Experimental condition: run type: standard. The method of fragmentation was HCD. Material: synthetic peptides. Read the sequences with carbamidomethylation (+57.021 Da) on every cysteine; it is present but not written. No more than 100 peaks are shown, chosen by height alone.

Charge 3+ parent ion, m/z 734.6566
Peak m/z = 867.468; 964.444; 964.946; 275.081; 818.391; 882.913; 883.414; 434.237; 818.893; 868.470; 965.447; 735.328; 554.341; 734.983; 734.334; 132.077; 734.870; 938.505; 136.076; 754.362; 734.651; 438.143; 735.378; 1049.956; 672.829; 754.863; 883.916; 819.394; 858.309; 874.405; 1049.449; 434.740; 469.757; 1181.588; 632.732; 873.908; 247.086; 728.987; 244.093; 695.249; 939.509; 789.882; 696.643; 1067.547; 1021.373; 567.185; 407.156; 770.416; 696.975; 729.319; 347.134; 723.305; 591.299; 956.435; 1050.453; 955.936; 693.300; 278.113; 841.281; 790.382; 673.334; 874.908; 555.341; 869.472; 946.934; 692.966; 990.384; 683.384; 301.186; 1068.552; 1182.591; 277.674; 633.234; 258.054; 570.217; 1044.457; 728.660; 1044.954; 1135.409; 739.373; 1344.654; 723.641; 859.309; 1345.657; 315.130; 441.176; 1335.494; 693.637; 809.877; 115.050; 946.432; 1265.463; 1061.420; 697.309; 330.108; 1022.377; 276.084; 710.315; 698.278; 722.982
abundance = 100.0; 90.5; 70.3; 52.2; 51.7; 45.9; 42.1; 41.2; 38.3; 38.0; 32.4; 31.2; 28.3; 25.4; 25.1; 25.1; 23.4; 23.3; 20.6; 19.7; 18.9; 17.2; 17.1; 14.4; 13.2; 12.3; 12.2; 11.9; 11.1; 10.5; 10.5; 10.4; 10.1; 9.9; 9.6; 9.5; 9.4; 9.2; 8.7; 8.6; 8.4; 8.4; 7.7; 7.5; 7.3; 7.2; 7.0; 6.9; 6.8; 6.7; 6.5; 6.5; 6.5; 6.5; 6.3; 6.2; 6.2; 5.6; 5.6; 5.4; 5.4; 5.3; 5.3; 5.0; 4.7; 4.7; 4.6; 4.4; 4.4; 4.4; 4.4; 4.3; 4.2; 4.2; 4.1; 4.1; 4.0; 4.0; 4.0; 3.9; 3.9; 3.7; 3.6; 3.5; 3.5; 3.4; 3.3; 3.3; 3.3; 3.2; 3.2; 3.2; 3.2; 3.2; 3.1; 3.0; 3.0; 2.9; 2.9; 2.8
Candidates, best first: {"NCYEGAYYNEAPSEPRPGK": "99%"}
Chemical formula: C95H136N26O33S | Theoretical neutral mass: 2200.9484 Da | Precursor mass error: -0.2 ppm | Matched intensity: 79% | Observed mass: 2200.948 Da | Order taken from the database: P15-R16, P17-K19
Fragment matches: 136.08: immonium Y; 244.09: NE internal; 247.09: a2; 258.05: b2-NH3; 275.08: b2; 276.08: b2+i; 277.67: y5^2; 278.11: YN internal; 301.19: y3; 315.13: NEA internal; 407.16: YNE internal; 434.24: y8^2; 434.74: y8^2+i; 438.14: b3; 441.18: YYN internal; 469.76: y9^2; 554.34: y5; 555.34: y5+i; 567.19: b4; 570.22: YYNE internal; 591.30: y11^2; 672.83: y12^2; 673.33: y12^2+i; 683.38: y6; 695.25: b6; 696.64: y18^3; 696.98: y18^3+i; 697.31: y18^3+2i; 728.66: parent-H2O^3; 728.99: parent-NH3^3; 729.32: parent-NH3^3+i; 754.36: y13^2; 754.86: y13^2+i; 770.42: y7; 789.88: y14^2; 790.38: y14^2+i; 809.88: y15-NH3^2; 818.39: y15^2; 818.89: y15^2+i; 819.39: y15^2+2i; 841.28: b7-NH3; 858.31: b7; 859.31: b7+i; 867.47: y8; 868.47: y8+i; 869.47: y8+2i; 873.91: y16-H2O^2; 874.41: y16-H2O^2+i; 874.91: y16-H2O^2+2i; 882.91: y16^2; 883.41: y16^2+i; 883.92: y16^2+2i; 938.51: y9; 939.51: y9+i; 955.94: y17-NH3^2; 956.44: y17-NH3^2+i; 964.44: y17^2; 964.95: y17^2+i; 965.45: y17^2+2i; 1021.37: b8; 1022.38: b8+i; 1044.46: y18^2; 1044.95: y18^2+i; 1067.55: y10; 1068.55: y10+i; 1135.41: b9; 1181.59: y11; 1182.59: y11+i; 1335.49: b11; 1344.65: y12; 1345.66: y12+i